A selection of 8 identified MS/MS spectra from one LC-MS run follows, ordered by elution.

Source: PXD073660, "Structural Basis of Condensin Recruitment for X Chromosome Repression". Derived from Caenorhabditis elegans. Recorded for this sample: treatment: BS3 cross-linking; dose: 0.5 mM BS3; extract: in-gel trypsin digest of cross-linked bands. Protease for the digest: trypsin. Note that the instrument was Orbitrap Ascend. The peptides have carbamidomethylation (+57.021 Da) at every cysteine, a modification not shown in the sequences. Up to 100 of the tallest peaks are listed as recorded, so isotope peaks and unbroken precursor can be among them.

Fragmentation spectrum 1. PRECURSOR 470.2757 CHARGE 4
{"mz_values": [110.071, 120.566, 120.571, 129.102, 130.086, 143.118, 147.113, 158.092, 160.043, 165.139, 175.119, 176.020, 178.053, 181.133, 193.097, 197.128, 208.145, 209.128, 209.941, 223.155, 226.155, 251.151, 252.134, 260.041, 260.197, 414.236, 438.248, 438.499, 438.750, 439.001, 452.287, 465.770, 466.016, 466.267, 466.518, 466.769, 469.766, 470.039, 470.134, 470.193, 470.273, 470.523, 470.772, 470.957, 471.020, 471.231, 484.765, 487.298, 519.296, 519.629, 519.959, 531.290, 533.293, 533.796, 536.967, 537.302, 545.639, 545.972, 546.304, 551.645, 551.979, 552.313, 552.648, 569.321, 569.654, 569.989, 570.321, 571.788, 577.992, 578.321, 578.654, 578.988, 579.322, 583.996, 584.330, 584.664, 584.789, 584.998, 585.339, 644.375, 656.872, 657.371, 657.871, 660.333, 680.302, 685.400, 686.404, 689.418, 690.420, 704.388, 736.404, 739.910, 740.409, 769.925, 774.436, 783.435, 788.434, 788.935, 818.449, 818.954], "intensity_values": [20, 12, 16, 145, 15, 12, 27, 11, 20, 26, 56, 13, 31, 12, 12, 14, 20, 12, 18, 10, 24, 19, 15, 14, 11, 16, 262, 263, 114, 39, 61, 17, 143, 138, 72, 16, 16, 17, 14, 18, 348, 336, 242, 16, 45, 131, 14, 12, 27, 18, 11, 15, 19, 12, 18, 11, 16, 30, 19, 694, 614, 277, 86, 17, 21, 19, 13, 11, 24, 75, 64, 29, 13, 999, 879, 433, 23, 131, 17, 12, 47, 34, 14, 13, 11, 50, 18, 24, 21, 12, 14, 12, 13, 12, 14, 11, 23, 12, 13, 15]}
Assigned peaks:
  175.119 y1 +R
  487.298 y5
  685.400 y7 +PT
  656.872 y13(2+)
  438.248 y13(3+)
  551.645 y16(3+) +PSR
  583.996 y17(3+) +P
  226.155 b2 +KP
  519.296 b10(2+)
  158.092 y1-NH3
  769.925 y15-NH3(2+)
  818.449 y16-NH3(2+)
  208.145 b2-H2O
  209.128 b2-NH3
  465.770 precursor-H2O(4+)
  466.016 precursor-NH3(4+)
  470.273 precursor(4+)
  466.267 precursor-NH3(4+)+i
  466.518 precursor-NH3(4+)+2i
  466.769 precursor-NH3(4+)+3i
  470.523 precursor(4+)+i
  470.772 precursor(4+)+2i
  471.020 precursor(4+)+3i
  551.979 y16(3+)+i
  552.313 y16(3+)+2i
  552.648 y16(3+)+3i
  584.330 y17(3+)+i
  584.664 y17(3+)+2i
  584.998 y17(3+)+3i
  657.371 y13(2+)+i
  657.871 y13(2+)+2i
  686.404 y7+i
  818.954 y16-NH3(2+)+i
Potential peptides:
  KPPSRPTTATRPTAVAAR 0.90
Formula: C80H140N28O24; Source protein: Condensin complex subunit capg-1 (capg-1, G5EFJ4)

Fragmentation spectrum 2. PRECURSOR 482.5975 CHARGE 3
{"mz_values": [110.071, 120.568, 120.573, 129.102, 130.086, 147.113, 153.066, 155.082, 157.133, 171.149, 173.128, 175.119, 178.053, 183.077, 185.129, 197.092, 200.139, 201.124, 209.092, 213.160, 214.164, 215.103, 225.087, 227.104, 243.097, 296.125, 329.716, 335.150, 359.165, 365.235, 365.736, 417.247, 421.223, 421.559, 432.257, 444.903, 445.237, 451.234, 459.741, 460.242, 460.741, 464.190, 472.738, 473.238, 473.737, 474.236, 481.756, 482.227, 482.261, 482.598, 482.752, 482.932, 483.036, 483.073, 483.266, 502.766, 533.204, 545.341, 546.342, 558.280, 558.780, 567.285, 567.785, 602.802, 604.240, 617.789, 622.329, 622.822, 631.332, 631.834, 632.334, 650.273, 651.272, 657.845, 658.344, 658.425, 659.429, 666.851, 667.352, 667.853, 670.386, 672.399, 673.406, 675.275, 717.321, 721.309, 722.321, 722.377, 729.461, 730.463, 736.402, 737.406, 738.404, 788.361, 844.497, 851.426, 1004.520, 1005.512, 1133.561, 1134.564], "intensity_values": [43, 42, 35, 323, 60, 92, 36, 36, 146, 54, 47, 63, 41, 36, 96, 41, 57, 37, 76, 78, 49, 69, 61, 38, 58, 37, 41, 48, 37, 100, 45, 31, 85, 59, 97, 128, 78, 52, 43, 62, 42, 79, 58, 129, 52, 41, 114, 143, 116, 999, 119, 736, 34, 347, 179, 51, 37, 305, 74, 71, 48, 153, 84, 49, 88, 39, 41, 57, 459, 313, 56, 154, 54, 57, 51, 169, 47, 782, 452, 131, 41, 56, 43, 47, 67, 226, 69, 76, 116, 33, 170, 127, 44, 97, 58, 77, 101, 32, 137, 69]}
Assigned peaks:
  147.113 y1 +K
  432.257 y3 +RE
  545.341 y4 +I
  658.425 y5 +L
  329.716 y5(2+)
  729.461 y6 +A
  365.235 y6(2+)
  844.497 y7 +D
  1004.520 y8 +C
  502.766 y8(2+)
  1133.561 y9 +E
  567.285 y9(2+)
  631.332 y10(2+) +K
  421.223 y10(3+)
  666.851 y11(2+) +A
  444.903 y11(3+)
  185.129 b2 +IA
  717.321 b6
  359.165 b6(2+)
  788.361 b7 +A
  129.102 y1-H2O
  130.086 y1-NH3
  558.280 y9-H2O(2+)
  622.329 y10-H2O(2+)
  622.822 y10-NH3(2+)
  657.845 y11-H2O(2+)
  157.133 a2
  482.598 precursor(3+)
  200.139 int. AK
  533.204 int. KECD
  365.736 y6(2+)+i
  421.559 y10(3+)+i
  445.237 y11(3+)+i
  482.932 precursor(3+)+i
  483.266 precursor(3+)+2i
  546.342 y4+i
  558.780 y9-H2O(2+)+i
  567.785 y9(2+)+i
  631.834 y10(2+)+i
  632.334 y10(2+)+2i
  658.344 y11-H2O(2+)+i
  659.429 y5+i
  667.352 y11(2+)+i
  667.853 y11(2+)+2i
  730.463 y6+i
  1134.564 y9+i
Potential peptides:
  IAKECDALIREK 0.99
Formula: C61H108N18O20S; Source protein: Mitotic chromosome and X-chromosome-associated protein mix-1 (mix-1, Q09591)

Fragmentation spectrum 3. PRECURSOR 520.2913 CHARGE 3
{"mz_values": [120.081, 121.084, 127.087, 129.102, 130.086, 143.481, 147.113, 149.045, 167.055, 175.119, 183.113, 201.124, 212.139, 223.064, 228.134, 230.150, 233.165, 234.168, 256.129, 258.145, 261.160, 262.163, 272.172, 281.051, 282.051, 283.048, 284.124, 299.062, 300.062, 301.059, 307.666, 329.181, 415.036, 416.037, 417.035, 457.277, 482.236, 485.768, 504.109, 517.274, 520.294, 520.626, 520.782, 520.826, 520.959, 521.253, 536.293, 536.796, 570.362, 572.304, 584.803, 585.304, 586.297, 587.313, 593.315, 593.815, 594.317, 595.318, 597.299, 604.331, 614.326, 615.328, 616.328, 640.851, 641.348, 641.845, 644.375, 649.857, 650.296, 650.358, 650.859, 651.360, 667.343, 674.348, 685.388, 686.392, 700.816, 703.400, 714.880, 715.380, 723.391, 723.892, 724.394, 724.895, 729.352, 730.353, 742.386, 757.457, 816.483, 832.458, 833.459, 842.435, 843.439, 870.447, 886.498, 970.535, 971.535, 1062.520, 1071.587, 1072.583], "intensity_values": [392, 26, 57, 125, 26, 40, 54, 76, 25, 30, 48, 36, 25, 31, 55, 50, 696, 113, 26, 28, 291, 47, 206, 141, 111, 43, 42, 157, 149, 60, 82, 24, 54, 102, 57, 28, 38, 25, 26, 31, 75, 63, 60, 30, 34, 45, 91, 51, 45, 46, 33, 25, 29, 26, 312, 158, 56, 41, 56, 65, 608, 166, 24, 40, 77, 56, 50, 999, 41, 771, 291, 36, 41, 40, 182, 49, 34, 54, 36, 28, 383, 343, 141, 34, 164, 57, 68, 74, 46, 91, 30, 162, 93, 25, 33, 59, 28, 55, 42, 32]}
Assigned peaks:
  147.113 y1 +K
  517.274 y4 +NQQ
  614.326 y5 +P
  307.666 y5(2+)
  729.352 y6 +D
  842.435 y7 +I
  970.535 y8 +K
  485.768 y8(2+)
  1071.587 y9 +T
  536.293 y9(2+)
  593.315 y10(2+) +N
  649.857 y11(2+) +L
  723.391 y12(2+) +F
  261.160 b2 +LF
  129.102 y1-H2O
  130.086 y1-NH3
  258.145 y2-NH3
  597.299 y5-NH3
  584.803 y10-NH3(2+)
  640.851 y11-H2O(2+)
  641.348 y11-NH3(2+)
  714.880 y12-NH3(2+)
  572.304 b5-NH3
  233.165 a2
  520.294 precursor(3+)
  212.139 int. TK-H2O
  228.134 int. LN
  230.150 int. TK
  329.181 int. LNT
  457.277 int. LNTK
  120.081 imm. F
  121.084 imm. F+i
  234.168 a2+i
  262.163 b2+i
  520.626 precursor(3+)+i
  520.959 precursor(3+)+2i
  536.796 y9(2+)+i
  585.304 y10-NH3(2+)+i
  593.815 y10(2+)+i
  594.317 y10(2+)+2i
  615.328 y5+i
  616.328 y5+2i
  641.845 y11-NH3(2+)+i
  650.358 y11(2+)+i
  650.859 y11(2+)+2i
  651.360 y11(2+)+3i
  715.380 y12-NH3(2+)+i
  723.892 y12(2+)+i
  724.394 y12(2+)+2i
  724.895 y12(2+)+3i
  730.353 y6+i
  843.439 y7+i
  971.535 y8+i
  1072.583 y9+i
Potential peptides:
  LFLNTKIDPNQQK 0.99
Formula: C70H115N19O21; Source protein: Condensin complex subunit capg-1 (capg-1, G5EFJ4)

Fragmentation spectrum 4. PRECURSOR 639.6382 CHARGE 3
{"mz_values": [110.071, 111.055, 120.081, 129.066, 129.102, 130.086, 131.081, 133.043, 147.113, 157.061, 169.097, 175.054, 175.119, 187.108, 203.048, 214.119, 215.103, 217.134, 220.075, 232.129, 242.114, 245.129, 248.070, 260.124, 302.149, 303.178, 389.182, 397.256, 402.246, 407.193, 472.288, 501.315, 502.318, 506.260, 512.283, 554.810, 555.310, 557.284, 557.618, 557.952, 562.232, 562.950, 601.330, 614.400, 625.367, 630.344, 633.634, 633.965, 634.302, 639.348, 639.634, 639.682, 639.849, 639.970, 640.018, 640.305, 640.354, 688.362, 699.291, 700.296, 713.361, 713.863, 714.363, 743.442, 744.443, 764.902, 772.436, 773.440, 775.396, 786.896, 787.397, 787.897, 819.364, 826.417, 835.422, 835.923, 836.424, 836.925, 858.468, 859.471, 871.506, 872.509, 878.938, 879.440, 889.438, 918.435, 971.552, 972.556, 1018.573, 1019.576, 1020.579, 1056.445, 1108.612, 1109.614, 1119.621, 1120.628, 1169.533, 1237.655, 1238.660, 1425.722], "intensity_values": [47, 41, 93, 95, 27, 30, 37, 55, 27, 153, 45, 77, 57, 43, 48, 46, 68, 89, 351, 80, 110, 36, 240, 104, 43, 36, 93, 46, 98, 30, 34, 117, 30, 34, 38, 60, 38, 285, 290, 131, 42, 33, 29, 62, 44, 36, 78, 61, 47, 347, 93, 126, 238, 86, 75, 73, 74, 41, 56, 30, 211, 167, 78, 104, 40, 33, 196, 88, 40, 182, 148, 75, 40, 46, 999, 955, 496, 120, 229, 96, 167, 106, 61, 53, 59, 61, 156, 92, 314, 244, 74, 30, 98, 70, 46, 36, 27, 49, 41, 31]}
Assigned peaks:
  175.119 y1 +R
  303.178 y2 +Q
  402.246 y3 +V
  501.315 y4 +V
  614.400 y5 +I
  743.442 y6 +E
  858.468 y7 +D
  971.552 y8 +L
  1108.612 y9 +H
  554.810 y9(2+)
  1237.655 y10 +E
  1425.722 y12 +GM
  713.361 y12(2+)
  786.896 y13(2+) +F
  835.422 y14(2+) +P
  557.284 y14(3+)
  878.938 y15(2+) +S
  248.070 b2 +CS
  826.417 y14-H2O(2+)
  133.043 a1
  220.075 a2
  633.634 precursor-H2O(3+)
  639.634 precursor(3+)
  217.134 int. PF-CO
  245.129 int. PF
  302.149 int. PFG
  389.182 int. SPFG
  562.232 int. PFGME
  699.291 int. PFGMEH
  110.071 imm. H
  120.081 imm. F
  502.318 y4+i
  555.310 y9(2+)+i
  557.618 y14(3+)+i
  557.952 y14(3+)+2i
  633.965 precursor-H2O(3+)+i
  634.302 precursor-H2O(3+)+2i
  639.970 precursor(3+)+i
  640.305 precursor(3+)+2i
  700.296 int. PFGMEH+i
  713.863 y12(2+)+i
  714.363 y12(2+)+2i
  744.443 y6+i
  787.397 y13(2+)+i
  787.897 y13(2+)+2i
  835.923 y14(2+)+i
  836.424 y14(2+)+2i
  836.925 y14(2+)+3i
  859.471 y7+i
  879.440 y15(2+)+i
  972.556 y8+i
  1109.614 y9+i
  1238.660 y10+i
Potential peptides:
  CSPFGMEHLDEIVVQR 0.99
Formula: C82H129N23O26S2; Source protein: Mitotic chromosome and X-chromosome-associated protein mix-1 (mix-1, Q09591)

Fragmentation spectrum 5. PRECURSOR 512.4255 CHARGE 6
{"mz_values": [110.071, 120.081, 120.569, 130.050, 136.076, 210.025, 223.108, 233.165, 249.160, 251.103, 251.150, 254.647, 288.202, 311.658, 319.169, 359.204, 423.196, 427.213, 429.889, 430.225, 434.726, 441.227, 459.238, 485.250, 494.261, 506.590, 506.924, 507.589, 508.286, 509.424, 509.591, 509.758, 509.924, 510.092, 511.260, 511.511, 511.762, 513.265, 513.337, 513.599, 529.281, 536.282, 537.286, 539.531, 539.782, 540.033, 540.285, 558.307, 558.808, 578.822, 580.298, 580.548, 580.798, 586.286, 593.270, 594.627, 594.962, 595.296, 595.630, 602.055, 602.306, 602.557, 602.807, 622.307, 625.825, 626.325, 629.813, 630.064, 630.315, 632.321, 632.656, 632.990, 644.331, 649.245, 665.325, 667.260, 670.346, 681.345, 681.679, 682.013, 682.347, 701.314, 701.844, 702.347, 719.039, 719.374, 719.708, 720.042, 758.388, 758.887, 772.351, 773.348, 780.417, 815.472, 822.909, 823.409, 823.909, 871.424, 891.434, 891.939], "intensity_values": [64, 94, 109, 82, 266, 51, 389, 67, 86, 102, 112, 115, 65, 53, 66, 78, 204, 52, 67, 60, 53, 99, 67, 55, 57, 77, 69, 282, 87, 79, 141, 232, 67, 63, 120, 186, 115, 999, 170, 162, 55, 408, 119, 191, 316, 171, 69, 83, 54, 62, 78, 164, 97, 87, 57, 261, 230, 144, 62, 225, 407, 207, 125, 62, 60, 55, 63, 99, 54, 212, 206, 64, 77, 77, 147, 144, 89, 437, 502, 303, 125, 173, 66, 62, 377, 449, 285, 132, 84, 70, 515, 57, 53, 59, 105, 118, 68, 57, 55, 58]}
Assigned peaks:
  288.202 y2 +LR
  494.261 y7(2+)
  558.307 y8(2+) +K
  644.331 y10(2+) +GD
  429.889 y10(3+)
  701.844 y11(2+) +D
  758.388 y12(2+) +L
  822.909 y13(2+) +E
  891.434 y14(2+) +H
  594.627 y14(3+)
  632.321 y15(3+) +L
  681.345 y16(3+) +F
  719.039 y17(3+) +I
  251.150 b2 +IH
  423.196 b4 +GD
  536.282 b5 +L
  665.325 b6 +E
  485.250 y7-H2O(2+)
  508.286 a5
  509.424 precursor-H2O(6+)
  509.591 precursor-NH3(6+)
  537.286 int. DKHR
  110.071 imm. H
  120.081 imm. F
  136.076 imm. Y
  430.225 y10(3+)+i
  509.758 precursor-NH3(6+)+i
  509.924 precursor-NH3(6+)+2i
  510.092 precursor-NH3(6+)+3i
  558.808 y8(2+)+i
  594.962 y14(3+)+i
  595.296 y14(3+)+2i
  595.630 y14(3+)+3i
  632.656 y15(3+)+i
  632.990 y15(3+)+2i
  681.679 y16(3+)+i
  682.013 y16(3+)+2i
  682.347 y16(3+)+3i
  702.347 y11(2+)+i
  719.374 y17(3+)+i
  719.708 y17(3+)+2i
  720.042 y17(3+)+3i
  758.887 y12(2+)+i
  823.409 y13(2+)+i
  823.909 y13(2+)+2i
  891.939 y14(2+)+i
Potential peptides:
  IHGDLESYIFLHELDGDKHRYNELR 0.99
Formula: C137H205N39O42; Source protein: Condensin complex subunit capg-1 (capg-1, G5EFJ4)
Looks chimeric with: DSVSDYVADYFEK (3+, m/z 513.23): y4 586.286, b6 667.260, y5 701.314, y6 772.351, y7 871.424

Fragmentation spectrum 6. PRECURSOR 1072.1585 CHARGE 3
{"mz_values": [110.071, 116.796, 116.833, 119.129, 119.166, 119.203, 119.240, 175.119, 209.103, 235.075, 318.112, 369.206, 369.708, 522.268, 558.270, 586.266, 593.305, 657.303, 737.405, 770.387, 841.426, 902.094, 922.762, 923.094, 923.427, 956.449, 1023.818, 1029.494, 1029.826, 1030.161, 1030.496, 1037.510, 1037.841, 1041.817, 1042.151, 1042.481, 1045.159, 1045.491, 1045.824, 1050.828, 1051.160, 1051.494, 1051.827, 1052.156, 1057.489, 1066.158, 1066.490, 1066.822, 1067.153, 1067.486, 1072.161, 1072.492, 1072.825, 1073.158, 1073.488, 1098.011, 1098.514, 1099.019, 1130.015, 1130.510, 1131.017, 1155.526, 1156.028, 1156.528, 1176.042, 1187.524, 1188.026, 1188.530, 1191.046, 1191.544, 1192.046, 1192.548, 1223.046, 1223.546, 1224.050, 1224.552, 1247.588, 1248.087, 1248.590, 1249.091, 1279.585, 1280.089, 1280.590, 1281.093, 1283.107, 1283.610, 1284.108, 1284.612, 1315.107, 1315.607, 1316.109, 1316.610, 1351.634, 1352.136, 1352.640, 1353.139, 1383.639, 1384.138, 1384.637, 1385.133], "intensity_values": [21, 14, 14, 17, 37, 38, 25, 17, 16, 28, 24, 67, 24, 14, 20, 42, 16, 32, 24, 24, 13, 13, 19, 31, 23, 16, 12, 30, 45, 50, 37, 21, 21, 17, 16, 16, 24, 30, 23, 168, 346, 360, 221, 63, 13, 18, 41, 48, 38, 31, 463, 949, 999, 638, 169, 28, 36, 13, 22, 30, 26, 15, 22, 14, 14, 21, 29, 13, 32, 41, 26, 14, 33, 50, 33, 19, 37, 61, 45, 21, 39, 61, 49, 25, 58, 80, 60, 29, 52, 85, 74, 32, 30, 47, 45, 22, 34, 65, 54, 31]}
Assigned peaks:
  175.119 y1 +R
  737.405 y6
  369.206 y6(2+)
  1130.015 y19(2+)
  1187.524 y20(2+) +D
  1223.046 y21(2+) +A
  1279.585 y22(2+) +L
  1315.107 y23(2+) +A
  1383.639 y24(2+) +H
  235.075 b2 +M(ox)S
  586.266 b5 +TLH
  657.303 b6 +A
  770.387 b7 +L
  841.426 b8 +A
  956.449 b9 +D
  1098.011 y19-CH4SO(2+)
  1155.526 y20-CH4SO(2+)
  1191.046 y21-CH4SO(2+)
  1247.588 y22-CH4SO(2+)
  1283.107 y23-CH4SO(2+)
  1351.634 y24-CH4SO(2+)
  318.112 b3-H2O
  522.268 b5-CH4SO
  593.305 b6-CH4SO
  558.270 a5
  1050.828 precursor-CH4SO(3+)
  1066.158 precursor-H2O(3+)
  1066.490 precursor-NH3(3+)
  1072.161 precursor(3+)
  110.071 imm. H
  369.708 y6(2+)+i
  1051.160 precursor-CH4SO(3+)+i
  1051.494 precursor-CH4SO(3+)+2i
  1051.827 precursor-CH4SO(3+)+3i
  1066.822 precursor-NH3(3+)+i
  1067.153 precursor-NH3(3+)+2i
  1067.486 precursor-NH3(3+)+3i
  1072.492 precursor(3+)+i
  1072.825 precursor(3+)+2i
  1073.158 precursor(3+)+3i
  1098.514 y19-CH4SO(2+)+i
  1099.019 y19-CH4SO(2+)+2i
  1130.510 y19(2+)+i
  1131.017 y19(2+)+2i
  1156.028 y20-CH4SO(2+)+i
  1156.528 y20-CH4SO(2+)+2i
  1188.026 y20(2+)+i
  1188.530 y20(2+)+2i
  1191.544 y21-CH4SO(2+)+i
  1192.046 y21-CH4SO(2+)+2i
  1192.548 y21-CH4SO(2+)+3i
  1223.546 y21(2+)+i
  1224.050 y21(2+)+2i
  1224.552 y21(2+)+3i
  1248.087 y22-CH4SO(2+)+i
  1248.590 y22-CH4SO(2+)+2i
  1249.091 y22-CH4SO(2+)+3i
  1280.089 y22(2+)+i
  1280.590 y22(2+)+2i
  1281.093 y22(2+)+3i
  1283.610 y23-CH4SO(2+)+i
  1284.108 y23-CH4SO(2+)+2i
  1284.612 y23-CH4SO(2+)+3i
  1315.607 y23(2+)+i
  1316.109 y23(2+)+2i
  1316.610 y23(2+)+3i
  1352.136 y24-CH4SO(2+)+i
  1352.640 y24-CH4SO(2+)+2i
  1353.139 y24-CH4SO(2+)+3i
  1384.138 y24(2+)+i
  1384.637 y24(2+)+2i
  1385.133 y24(2+)+3i
Potential peptides:
  M(ox)STLHALADM(ox)FSSSYLSQSLCDTFASRR 0.99
Formula: C135H212N38O47S3; Source protein: Condensin complex subunit 1 (dpy-28, Q9U2M1)

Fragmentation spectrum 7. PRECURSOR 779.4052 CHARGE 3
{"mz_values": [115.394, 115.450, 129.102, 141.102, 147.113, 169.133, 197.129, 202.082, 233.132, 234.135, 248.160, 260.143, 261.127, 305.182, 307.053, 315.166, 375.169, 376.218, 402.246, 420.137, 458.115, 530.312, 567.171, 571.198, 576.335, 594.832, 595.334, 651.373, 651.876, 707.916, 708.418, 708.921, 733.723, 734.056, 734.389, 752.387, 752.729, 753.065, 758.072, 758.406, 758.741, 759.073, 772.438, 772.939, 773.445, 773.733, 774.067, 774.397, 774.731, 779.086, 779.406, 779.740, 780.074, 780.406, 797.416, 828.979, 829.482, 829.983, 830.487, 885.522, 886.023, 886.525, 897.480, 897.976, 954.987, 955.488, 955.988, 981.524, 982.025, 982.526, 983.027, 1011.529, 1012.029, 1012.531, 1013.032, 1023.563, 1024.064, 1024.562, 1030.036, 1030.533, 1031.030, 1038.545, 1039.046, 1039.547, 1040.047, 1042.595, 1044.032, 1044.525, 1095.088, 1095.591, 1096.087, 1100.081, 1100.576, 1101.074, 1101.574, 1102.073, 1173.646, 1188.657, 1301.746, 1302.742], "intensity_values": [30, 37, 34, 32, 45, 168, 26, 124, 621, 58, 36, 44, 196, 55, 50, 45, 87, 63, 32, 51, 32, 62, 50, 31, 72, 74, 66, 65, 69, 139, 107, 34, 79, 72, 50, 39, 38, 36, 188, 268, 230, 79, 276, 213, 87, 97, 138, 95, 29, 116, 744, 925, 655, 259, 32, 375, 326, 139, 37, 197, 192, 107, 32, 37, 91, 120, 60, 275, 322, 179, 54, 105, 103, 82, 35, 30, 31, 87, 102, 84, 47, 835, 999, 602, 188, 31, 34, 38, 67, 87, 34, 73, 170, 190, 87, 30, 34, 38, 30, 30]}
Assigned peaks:
  402.246 y3 +NIR
  1042.595 y9
  1173.646 y10 +M
  797.416 y13(2+) +CFI
  897.480 y15(2+) +SI
  954.987 y16(2+) +D
  1011.529 y17(2+) +L
  202.082 b2 +SN
  315.166 b3 +I
  773.733 precursor-NH3(3+)
  779.406 precursor(3+)
  774.067 precursor-NH3(3+)+i
  774.397 precursor-NH3(3+)+2i
  774.731 precursor-NH3(3+)+3i
  779.740 precursor(3+)+i
  780.074 precursor(3+)+2i
  780.406 precursor(3+)+3i
  897.976 y15(2+)+i
  955.488 y16(2+)+i
  955.988 y16(2+)+2i
  1012.029 y17(2+)+i
  1012.531 y17(2+)+2i
  1013.032 y17(2+)+3i
Potential peptides:
  SNILDSICFIMGINKLDNIR 0.90
Formula: C101H170N28O31S2; Source protein: Mitotic chromosome and X-chromosome-associated protein mix-1 (mix-1, Q09591)

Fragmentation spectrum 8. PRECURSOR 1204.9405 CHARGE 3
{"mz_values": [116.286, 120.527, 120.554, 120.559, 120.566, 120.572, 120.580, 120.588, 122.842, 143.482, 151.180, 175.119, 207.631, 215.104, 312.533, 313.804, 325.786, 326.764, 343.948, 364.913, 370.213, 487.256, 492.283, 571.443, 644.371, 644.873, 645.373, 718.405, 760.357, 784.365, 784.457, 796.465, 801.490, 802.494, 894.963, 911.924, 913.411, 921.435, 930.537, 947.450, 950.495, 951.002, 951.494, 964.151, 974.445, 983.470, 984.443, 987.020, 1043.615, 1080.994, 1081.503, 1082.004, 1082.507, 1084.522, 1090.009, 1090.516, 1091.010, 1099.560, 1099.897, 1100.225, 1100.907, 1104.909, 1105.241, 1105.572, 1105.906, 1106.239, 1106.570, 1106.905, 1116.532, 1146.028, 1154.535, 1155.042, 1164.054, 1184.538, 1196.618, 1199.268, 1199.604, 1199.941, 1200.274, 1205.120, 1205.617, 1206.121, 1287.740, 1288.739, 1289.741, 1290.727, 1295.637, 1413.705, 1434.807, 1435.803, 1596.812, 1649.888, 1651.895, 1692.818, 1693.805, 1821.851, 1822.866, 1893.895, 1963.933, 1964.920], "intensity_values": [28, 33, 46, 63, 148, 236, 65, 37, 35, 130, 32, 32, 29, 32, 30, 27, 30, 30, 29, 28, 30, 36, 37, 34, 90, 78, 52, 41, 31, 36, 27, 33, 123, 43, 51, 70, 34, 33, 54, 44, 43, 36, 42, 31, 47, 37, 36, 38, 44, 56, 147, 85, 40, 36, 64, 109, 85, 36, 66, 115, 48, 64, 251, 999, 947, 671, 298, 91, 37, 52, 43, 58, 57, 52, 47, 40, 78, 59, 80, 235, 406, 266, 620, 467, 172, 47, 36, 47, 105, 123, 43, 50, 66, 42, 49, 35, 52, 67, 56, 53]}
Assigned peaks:
  492.283 y4
  801.490 y7 +PLV
  930.537 y8 +E
  1043.615 y9 +I
  1287.740 y11 +PF
  644.371 y11(2+)
  1434.807 y12 +F
  1649.888 y14 +NT
  215.104 b2 +DV
  1692.818 b15
  1821.851 b16 +E
  1963.933 b18 +AA
  1090.009 b20(2+) +NT
  784.457 y7-NH3
  974.445 b9-H2O
  1080.994 b20-H2O(2+)
  1081.503 b20-NH3(2+)
  1154.535 b21-H2O(2+)
  1199.268 precursor-NH3(3+)
  487.256 int. PFIE
  644.873 y11(2+)+i
  645.373 y11(2+)+2i
  802.494 y7+i
  1082.004 b20-NH3(2+)+i
  1082.507 b20-NH3(2+)+2i
  1090.516 b20(2+)+i
  1091.010 b20(2+)+2i
  1155.042 b21-H2O(2+)+i
  1199.604 precursor-NH3(3+)+i
  1199.941 precursor-NH3(3+)+2i
  1200.274 precursor-NH3(3+)+3i
  1288.739 y11+i
  1289.741 y11+2i
  1435.803 y12+i
  1822.866 b16+i
  1964.920 b18+i
Potential peptides:
  DVANCLFTALSHSYLEAANTFPFIEPLVTLMK 0.90
Formula: C166H254N38O48S2; Source protein: Condensin complex subunit 1 (dpy-28, Q9U2M1)